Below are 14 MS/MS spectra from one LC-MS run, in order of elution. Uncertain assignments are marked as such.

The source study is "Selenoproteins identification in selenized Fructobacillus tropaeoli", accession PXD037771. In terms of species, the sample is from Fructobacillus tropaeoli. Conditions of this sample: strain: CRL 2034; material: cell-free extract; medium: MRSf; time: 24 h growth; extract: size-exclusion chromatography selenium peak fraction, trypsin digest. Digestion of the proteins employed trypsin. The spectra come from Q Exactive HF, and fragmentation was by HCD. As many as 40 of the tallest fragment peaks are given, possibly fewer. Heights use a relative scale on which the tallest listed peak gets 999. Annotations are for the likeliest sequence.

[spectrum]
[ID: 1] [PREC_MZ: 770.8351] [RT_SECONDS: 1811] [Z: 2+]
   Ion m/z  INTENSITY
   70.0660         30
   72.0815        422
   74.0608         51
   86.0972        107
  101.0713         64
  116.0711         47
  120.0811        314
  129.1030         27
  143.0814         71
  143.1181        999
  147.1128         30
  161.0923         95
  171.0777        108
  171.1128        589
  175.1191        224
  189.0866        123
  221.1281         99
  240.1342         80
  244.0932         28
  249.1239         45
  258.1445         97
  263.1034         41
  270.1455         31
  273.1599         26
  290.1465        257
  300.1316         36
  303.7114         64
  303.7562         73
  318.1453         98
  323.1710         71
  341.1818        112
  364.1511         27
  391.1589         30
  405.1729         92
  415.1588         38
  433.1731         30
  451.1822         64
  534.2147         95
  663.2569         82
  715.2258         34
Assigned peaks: 175.1191 (y1 +R), 290.1465 (y2 +D), 405.1729 (y3 +D), 534.2147 (y4 +E), 663.2569 (y5 +E), 171.1128 (b2 +AV), 258.1445 (b3 +S), 451.1822 (y7-H2O++), 240.1342 (b3-H2O), 341.1818 (b4-H2O), 143.1181 (a2), 161.0923 (internal ST-CO), 171.0777 (internal ST-H2O), 189.0866 (internal ST), 221.1281 (internal TF-CO), 244.0932 (internal DQ), 249.1239 (internal TF), 263.1034 (internal FD), 364.1511 (internal TFD), 391.1589 (internal FDQ), 72.0815 (immonium V), 74.0608 (immonium T), 101.0713 (immonium Q), 120.0811 (immonium F)
Putative peptide: AVSTFDQQEEDDR as its M+1 isotope
Assignment confidence: confident

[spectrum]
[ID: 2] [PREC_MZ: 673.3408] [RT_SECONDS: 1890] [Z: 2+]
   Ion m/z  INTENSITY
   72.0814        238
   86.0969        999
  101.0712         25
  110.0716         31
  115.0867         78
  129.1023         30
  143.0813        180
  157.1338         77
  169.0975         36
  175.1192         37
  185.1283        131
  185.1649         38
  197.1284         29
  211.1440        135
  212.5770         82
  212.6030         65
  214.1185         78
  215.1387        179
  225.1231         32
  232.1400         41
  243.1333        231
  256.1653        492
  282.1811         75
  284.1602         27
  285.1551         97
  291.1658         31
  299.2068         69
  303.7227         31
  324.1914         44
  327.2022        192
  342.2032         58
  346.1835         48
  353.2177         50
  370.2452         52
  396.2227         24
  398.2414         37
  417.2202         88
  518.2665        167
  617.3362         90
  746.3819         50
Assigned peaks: no assignments
Putative peptide: unidentified

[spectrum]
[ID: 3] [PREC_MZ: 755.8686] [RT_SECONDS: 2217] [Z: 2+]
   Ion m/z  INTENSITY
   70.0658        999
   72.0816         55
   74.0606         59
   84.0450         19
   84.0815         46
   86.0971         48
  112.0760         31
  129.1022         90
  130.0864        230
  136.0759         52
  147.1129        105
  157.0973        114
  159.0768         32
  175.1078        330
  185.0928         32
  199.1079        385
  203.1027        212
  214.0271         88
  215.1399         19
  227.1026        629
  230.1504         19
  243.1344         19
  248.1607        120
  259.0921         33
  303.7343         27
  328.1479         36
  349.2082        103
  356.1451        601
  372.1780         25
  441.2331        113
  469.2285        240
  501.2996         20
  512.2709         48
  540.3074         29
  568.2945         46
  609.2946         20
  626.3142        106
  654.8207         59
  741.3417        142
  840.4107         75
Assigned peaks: 147.1129 (y1 +K), 248.1607 (y2 +T), 349.2082 (y3 +T), 512.2709 (y4 +Y), 626.3142 (y5 +N), 741.3417 (y6 +N(deam)), 840.4107 (y7 +V), 654.8207 (y11++), 203.1027 (b2 +TT), 129.1022 (y1-H2O), 130.0864 (y1-NH3), 230.1504 (y2-H2O), 185.0928 (b2-H2O), 74.0606 (a1), 175.1078 (a2), 199.1079 (internal TP), 215.1399 (internal EI-CO), 227.1026 (internal PE), 243.1344 (internal EI), 259.0921 (internal EE), 328.1479 (internal TPE), 356.1451 (internal PEE), 372.1780 (internal EEI), 469.2285 (internal PEEI), 568.2945 (internal PEEIV), 70.0658 (immonium P), 72.0816 (immonium V), 84.0450 (immonium E-H2O), 84.0815 (immonium K-NH3), 86.0971 (immonium L/I), 136.0759 (immonium Y)
Putative peptide: TTPEEIVN(deam)NYTTK
Assignment confidence: confident
Mass error: +1.8 ppm

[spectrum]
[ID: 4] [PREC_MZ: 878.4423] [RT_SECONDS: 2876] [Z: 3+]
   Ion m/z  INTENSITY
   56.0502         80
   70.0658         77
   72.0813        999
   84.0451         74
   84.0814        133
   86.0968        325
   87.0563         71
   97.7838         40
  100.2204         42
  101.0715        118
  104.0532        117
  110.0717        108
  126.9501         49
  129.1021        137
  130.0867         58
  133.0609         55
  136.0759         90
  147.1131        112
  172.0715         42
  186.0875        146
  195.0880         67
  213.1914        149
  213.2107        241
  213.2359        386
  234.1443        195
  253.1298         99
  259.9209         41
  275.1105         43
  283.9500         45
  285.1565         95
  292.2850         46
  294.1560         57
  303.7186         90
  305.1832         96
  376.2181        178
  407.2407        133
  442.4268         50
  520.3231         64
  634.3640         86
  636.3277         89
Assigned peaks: 147.1131 (y1 +K), 234.1443 (y2 +S), 305.1832 (y3 +A), 376.2181 (y4 +A), 195.0880 (b2 +HG), 294.1560 (b3 +V), 407.2407 (b4 +I), 520.3231 (b5 +L), 634.3640 (b6 +N), 129.1021 (y1-H2O), 130.0867 (y1-NH3), 172.0715 (internal GN), 186.0875 (internal GQ), 285.1565 (internal VGQ), 72.0813 (immonium V), 84.0451 (immonium Q-NH3), 84.0814 (immonium K-NH3), 86.0968 (immonium L/I), 87.0563 (immonium N), 101.0715 (immonium Q), 104.0532 (immonium M), 110.0717 (immonium H), 136.0759 (immonium Y)
Putative peptide: HGVILNMASVVGQM(ox)GNVGQANYAASK as its M+1 isotope
Assignment confidence: tentative
Also possible: HGVILNM(ox)ASVVGQMGNVGQANYAASK as its M+1 isotope (doubtful)
Same sequence; the site is what is uncertain.

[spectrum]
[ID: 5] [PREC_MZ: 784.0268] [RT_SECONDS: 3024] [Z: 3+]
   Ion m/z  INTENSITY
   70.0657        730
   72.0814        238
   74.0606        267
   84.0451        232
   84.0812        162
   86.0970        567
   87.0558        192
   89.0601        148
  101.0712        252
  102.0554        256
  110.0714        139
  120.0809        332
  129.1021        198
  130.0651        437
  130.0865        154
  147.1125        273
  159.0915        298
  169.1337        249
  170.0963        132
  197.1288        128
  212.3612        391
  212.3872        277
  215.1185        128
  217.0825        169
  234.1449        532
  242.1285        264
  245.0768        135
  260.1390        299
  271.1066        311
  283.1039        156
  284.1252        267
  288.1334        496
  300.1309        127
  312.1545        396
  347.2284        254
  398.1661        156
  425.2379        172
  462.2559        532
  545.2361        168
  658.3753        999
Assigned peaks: 147.1125 (y1 +K), 74.0606 (y1++), 234.1449 (y2 +S), 347.2284 (y3 +L), 462.2559 (y4 +D), 658.3753 (y6 +PV), 288.1334 (b2 +WT), 129.1021 (y1-H2O), 130.0865 (y1-NH3), 260.1390 (a2), 169.1337 (internal PV-CO), 197.1288 (internal PV), 217.0825 (internal TD), 245.0768 (internal DE), 284.1252 (internal PAD), 300.1309 (internal NGQ), 312.1545 (internal PVD), 398.1661 (internal PADN), 425.2379 (internal PVDL), 545.2361 (internal PADNF), 70.0657 (immonium P), 72.0814 (immonium V), 84.0451 (immonium E-H2O), 84.0812 (immonium K-NH3), 86.0970 (immonium L/I), 87.0558 (immonium N), 101.0712 (immonium Q), 102.0554 (immonium E), 120.0809 (immonium F), 159.0915 (immonium W)
Putative peptide: WTPADNFSGATDENGQPVDLSK as its M+1 isotope
Assignment confidence: fairly confident

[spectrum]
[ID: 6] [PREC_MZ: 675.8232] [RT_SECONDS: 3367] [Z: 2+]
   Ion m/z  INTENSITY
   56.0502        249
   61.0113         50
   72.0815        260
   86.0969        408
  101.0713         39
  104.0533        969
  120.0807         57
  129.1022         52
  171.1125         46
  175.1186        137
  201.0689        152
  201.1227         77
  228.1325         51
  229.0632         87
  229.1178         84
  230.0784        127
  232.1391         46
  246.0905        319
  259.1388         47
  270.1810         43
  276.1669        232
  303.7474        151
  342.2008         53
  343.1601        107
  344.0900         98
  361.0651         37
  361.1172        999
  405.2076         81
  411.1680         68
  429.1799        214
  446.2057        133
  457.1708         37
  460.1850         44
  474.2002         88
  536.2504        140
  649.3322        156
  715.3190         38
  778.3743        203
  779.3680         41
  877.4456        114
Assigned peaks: 175.1186 (y1 +R), 276.1669 (y2 +T), 405.2076 (y3 +E), 536.2504 (y4 +M), 649.3322 (y5 +I), 778.3743 (y6 +E), 877.4456 (y7 +V), 246.0905 (b2 +MN), 361.1172 (b3 +D), 474.2002 (b4 +I), 259.1388 (y2-NH3), 229.0632 (b2-NH3), 344.0900 (b3-NH3), 457.1708 (b4-NH3), 446.2057 (a4), 201.1227 (internal DI-CO), 229.1178 (internal DI), 230.0784 (internal ND), 342.2008 (internal IVE), 343.1601 (internal NDI), 72.0815 (immonium V), 86.0969 (immonium L/I), 104.0533 (immonium M)
Putative peptide: MNDIVEIMETR
Assignment confidence: confident
Mass error: -0.1 ppm

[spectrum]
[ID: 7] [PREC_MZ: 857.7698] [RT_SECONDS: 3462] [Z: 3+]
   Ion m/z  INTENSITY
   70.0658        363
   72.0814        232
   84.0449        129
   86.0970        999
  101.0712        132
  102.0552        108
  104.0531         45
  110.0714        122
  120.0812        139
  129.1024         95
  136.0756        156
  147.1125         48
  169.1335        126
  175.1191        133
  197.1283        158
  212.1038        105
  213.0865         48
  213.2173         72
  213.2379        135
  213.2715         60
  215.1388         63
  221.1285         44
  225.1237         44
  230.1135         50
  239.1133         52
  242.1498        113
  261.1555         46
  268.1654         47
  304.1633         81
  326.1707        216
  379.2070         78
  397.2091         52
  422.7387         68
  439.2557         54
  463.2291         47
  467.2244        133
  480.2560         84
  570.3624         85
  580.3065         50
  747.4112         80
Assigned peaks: 175.1191 (y1 +R), 304.1633 (y2 +E), 467.2244 (y3 +Y), 580.3065 (y4 +I), 242.1498 (b2 +QL), 379.2070 (b3 +H), 480.2560 (b4 +T), 747.4112 (b7 +PVA), 422.7387 (b8++ +P), 225.1237 (b2-NH3), 463.2291 (b4-NH3), 101.0712 (a1), 169.1335 (internal PV-CO), 197.1283 (internal PV), 212.1038 (internal QT-H2O), 230.1135 (internal QT), 239.1133 (internal HT), 268.1654 (internal PVA), 326.1707 (internal PVE), 397.2091 (internal APVE), 439.2557 (internal PVEI), 70.0658 (immonium P), 72.0814 (immonium V), 84.0449 (immonium E-H2O), 86.0970 (immonium L/I), 102.0552 (immonium E), 110.0714 (immonium H), 120.0812 (immonium F), 136.0756 (immonium Y)
Putative peptide: QLHTPVAPVEIQTFADNEIYER as its M+1 isotope
Assignment confidence: fairly confident

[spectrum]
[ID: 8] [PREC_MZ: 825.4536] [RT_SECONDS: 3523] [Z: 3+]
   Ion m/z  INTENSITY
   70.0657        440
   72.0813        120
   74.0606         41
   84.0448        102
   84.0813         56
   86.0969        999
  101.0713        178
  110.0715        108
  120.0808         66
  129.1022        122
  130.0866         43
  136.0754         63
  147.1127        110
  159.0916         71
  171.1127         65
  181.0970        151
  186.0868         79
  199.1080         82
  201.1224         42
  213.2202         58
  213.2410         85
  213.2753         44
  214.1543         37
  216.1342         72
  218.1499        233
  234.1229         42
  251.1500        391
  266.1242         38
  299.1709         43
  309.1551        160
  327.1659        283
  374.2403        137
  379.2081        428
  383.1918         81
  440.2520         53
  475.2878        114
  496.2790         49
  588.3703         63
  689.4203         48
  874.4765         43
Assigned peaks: 147.1127 (y1 +K), 74.0606 (y1++), 218.1499 (y2 +A), 374.2403 (y4 +GV), 475.2878 (y5 +T), 588.3703 (y6 +L), 689.4203 (y7 +T), 251.1500 (b2 +LH), 379.2081 (b3 +Q), 874.4765 (b8), 129.1022 (y1-H2O), 130.0866 (y1-NH3), 201.1224 (y2-NH3), 171.1127 (internal GL), 181.0970 (internal PT-H2O), 186.0868 (internal AN), 199.1080 (internal PT), 266.1242 (internal HQ), 299.1709 (internal IAN), 309.1551 (internal PTQ-H2O), 327.1659 (internal PTQ), 383.1918 (internal PGLD), 440.2520 (internal LPTQ), 496.2790 (internal PGLDL), 70.0657 (immonium P), 72.0813 (immonium V), 84.0448 (immonium Q-NH3), 84.0813 (immonium K-NH3), 86.0969 (immonium L/I), 101.0713 (immonium Q), 110.0715 (immonium H)
Putative peptide: LHQPGLDLPTQIANASQTLTGVAK as its M+1 isotope
Assignment confidence: fairly confident

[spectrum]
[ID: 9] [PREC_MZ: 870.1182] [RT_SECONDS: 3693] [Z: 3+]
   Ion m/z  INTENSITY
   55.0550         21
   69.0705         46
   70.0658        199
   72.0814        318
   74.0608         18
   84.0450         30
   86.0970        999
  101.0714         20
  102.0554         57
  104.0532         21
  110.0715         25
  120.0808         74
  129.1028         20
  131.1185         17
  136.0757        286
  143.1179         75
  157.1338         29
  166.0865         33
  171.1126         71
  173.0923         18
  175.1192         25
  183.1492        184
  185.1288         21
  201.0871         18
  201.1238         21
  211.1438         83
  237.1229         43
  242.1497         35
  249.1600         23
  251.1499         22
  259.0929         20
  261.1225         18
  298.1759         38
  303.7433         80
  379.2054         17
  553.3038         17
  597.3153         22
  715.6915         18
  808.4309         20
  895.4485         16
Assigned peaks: 175.1192 (y1 +R), 808.4309 (y8), 553.3038 (y11++ +PIS), 251.1499 (b2 +LH), 379.2054 (b3 +Q), 597.3153 (b5 +FA), 143.1179 (internal GI-CO), 157.1338 (internal IA-CO), 171.1126 (internal GI), 173.0923 (internal AE-CO), 183.1492 (internal PI-CO), 185.1288 (internal IA), 201.0871 (internal AE), 201.1238 (internal IS), 211.1438 (internal PI), 242.1497 (internal GIA), 259.0929 (internal EE), 261.1225 (internal YP), 298.1759 (internal PIS), 70.0658 (immonium P), 74.0608 (immonium T), 84.0450 (immonium E-H2O), 86.0970 (immonium L/I), 101.0714 (immonium Q), 102.0554 (immonium E), 110.0715 (immonium H), 120.0808 (immonium F), 136.0757 (immonium Y)
Putative peptide: LHQFAEEEGIAIYPISGTGSAIFR as its M+2 isotope
Assignment confidence: leaning

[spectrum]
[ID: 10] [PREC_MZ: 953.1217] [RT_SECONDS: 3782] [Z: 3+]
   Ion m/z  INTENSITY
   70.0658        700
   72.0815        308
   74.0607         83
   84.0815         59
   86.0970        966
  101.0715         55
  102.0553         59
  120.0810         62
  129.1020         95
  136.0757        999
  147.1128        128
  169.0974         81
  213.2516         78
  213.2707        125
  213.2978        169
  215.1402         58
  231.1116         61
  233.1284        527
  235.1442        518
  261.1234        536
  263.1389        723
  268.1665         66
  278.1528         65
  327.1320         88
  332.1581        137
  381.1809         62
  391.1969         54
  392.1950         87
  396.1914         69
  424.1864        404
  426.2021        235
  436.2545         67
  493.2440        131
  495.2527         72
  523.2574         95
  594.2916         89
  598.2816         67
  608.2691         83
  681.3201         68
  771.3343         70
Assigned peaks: 147.1128 (y1 +K), 74.0607 (y1++), 278.1528 (y2 +M), 392.1950 (y3 +N), 493.2440 (y4 +T), 608.2691 (y5 +D), 771.3343 (y6 +Y), 263.1389 (b2 +VY), 426.2021 (b3 +Y), 523.2574 (b4 +P), 594.2916 (b5 +A), 129.1020 (y1-H2O), 261.1234 (y2-NH3), 235.1442 (a2), 169.0974 (internal PA), 215.1402 (internal TL), 268.1665 (internal PGL), 327.1320 (internal YY), 332.1581 (internal YPA), 424.1864 (internal YYP), 436.2545 (internal PAPGL), 598.2816 (internal PGLSNE), 681.3201 (internal PYYVSA), 70.0658 (immonium P), 72.0815 (immonium V), 84.0815 (immonium K-NH3), 86.0970 (immonium L/I), 102.0553 (immonium E), 136.0757 (immonium Y)
Putative peptide: VYYPAPGLSNETLPYYVSAYDTNMK as its M+1 isotope
Assignment confidence: fairly confident

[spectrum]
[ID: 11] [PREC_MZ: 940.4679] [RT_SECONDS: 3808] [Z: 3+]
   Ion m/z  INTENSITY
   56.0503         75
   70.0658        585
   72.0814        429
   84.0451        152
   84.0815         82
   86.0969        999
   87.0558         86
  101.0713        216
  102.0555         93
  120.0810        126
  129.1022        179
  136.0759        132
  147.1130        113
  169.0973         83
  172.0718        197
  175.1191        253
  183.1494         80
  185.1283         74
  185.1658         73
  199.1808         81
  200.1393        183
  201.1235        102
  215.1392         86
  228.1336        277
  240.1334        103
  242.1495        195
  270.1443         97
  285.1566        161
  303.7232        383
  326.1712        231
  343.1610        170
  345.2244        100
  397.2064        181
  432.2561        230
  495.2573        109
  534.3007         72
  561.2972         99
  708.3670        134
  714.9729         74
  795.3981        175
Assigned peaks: 175.1191 (y1 +R), 345.2244 (y3 +GI), 432.2561 (y4 +S), 561.2972 (y5 +E), 708.3670 (y6 +F), 795.3981 (y7 +S), 172.0718 (b2 +GN), 285.1566 (b3 +L), 495.2573 (b5-NH3), 169.0973 (internal PA), 200.1393 (internal NL-CO), 201.1235 (internal LS), 215.1392 (internal IT), 228.1336 (internal NL), 242.1495 (internal LQ), 270.1443 (internal PAT), 70.0658 (immonium P), 72.0814 (immonium V), 84.0451 (immonium E-H2O), 86.0969 (immonium L/I), 87.0558 (immonium N), 101.0713 (immonium Q), 102.0555 (immonium E), 120.0810 (immonium F)
Putative peptide: GNLQVNITSPATN(deam)GDDAQLLSFESGIR as its M+1 isotope
Assignment confidence: leaning
Also possible: GNLQVN(deam)ITSPATNGDDAQLLSFESGIR as its M+1 isotope (doubtful); GNLQ(deam)VNITSPATNGDDAQLLSFESGIR as its M+1 isotope (doubtful)

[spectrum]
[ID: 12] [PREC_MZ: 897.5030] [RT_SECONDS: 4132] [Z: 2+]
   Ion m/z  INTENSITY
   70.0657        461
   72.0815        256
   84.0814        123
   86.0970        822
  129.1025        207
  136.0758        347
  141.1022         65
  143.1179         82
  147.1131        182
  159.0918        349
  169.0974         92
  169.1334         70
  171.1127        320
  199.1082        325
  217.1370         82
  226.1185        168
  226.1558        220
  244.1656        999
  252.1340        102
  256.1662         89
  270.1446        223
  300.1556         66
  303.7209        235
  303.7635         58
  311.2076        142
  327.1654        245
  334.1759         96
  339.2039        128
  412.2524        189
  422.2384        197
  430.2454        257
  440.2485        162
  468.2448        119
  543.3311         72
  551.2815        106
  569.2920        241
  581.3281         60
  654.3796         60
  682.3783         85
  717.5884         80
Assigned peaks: 147.1131 (y1 +K), 244.1656 (y2 +P), 430.2454 (y3 +W), 543.3311 (y4 +L), 199.1082 (b2 +TP), 270.1446 (b3 +A), 327.1654 (b4 +G), 440.2485 (b5 +L), 569.2920 (b6 +E), 682.3783 (b7 +I), 129.1025 (y1-H2O), 226.1558 (y2-H2O), 252.1340 (b3-H2O), 422.2384 (b5-H2O), 551.2815 (b6-H2O), 171.1127 (a2), 412.2524 (a5), 654.3796 (a7), 141.1022 (internal PA-CO), 169.0974 (internal PA), 226.1185 (internal PAG), 300.1556 (internal GLE), 339.2039 (internal PAGL), 468.2448 (internal PAGLE), 581.3281 (internal PAGLEI), 70.0657 (immonium P), 72.0815 (immonium V), 84.0814 (immonium K-NH3), 86.0970 (immonium L/I), 159.0918 (immonium W)
Putative peptide: TPAGLEILDSPGVLWPK as its M+1 isotope
Assignment confidence: fairly confident

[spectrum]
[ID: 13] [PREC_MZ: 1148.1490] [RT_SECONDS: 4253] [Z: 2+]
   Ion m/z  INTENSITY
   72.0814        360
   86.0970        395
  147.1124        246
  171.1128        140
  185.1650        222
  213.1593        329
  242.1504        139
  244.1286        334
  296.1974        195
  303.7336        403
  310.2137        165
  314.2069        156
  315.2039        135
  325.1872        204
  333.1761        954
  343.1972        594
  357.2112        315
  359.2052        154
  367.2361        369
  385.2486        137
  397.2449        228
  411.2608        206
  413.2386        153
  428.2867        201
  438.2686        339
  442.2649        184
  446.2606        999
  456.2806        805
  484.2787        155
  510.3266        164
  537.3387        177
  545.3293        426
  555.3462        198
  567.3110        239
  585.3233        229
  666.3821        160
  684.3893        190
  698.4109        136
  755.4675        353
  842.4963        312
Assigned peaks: 147.1124 (y1 +K), 333.1761 (y3 +GE), 446.2606 (y4 +L), 545.3293 (y5 +V), 755.4675 (y7 +PI), 842.4963 (y8 +S), 213.1593 (b2 +VL), 314.2069 (b3 +T), 456.2806 (b5 +AA), 555.3462 (b6 +V), 684.3893 (b7 +E), 296.1974 (b3-H2O), 367.2361 (b4-H2O), 438.2686 (b5-H2O), 537.3387 (b6-H2O), 666.3821 (b7-H2O), 185.1650 (a2), 428.2867 (a5), 171.1128 (internal AV), 242.1504 (internal AAV), 244.1286 (internal TAA), 310.2137 (internal PIV), 343.1972 (internal TAAV), 357.2112 (internal LTAA), 397.2449 (internal LVSP), 413.2386 (internal AVEL), 72.0814 (immonium V), 86.0970 (immonium L/I)
Putative peptide: VLTAAVELAQEDLVSPIVLGEK as its M+1 isotope
Assignment confidence: confident

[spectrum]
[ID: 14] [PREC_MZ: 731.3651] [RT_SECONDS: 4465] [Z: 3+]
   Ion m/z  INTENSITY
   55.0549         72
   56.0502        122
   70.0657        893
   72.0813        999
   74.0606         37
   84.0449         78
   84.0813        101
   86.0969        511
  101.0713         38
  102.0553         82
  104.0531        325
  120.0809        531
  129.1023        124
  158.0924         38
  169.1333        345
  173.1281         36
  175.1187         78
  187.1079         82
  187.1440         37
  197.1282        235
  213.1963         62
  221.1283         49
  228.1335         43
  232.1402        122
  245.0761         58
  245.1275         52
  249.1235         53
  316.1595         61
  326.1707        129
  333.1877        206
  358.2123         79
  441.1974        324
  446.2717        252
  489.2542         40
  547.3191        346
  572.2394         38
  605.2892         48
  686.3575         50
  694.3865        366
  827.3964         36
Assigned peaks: no assignments
Putative peptide: no confident match